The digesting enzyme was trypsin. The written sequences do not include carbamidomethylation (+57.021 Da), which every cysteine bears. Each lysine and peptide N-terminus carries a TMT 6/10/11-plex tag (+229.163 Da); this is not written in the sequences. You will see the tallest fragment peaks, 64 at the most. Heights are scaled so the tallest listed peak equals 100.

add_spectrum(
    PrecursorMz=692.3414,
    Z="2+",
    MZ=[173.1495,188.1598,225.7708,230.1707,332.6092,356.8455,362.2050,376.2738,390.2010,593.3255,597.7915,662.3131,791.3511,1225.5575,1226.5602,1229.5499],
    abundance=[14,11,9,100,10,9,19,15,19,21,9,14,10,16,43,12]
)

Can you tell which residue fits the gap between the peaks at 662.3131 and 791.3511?
For a gap of 129.0380, the match is glutamate (E), with residue mass 129.0426.

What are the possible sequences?
CSGQEGCK (prob. 0.99)

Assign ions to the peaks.
230.1707 (intact tag), 362.2050 (a1+), 376.2738 (y1+), 390.2010 (b1+), 593.3255 (y3+), 662.3131 (b4+), 791.3511 (b5+)

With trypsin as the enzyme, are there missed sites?
No missed sites.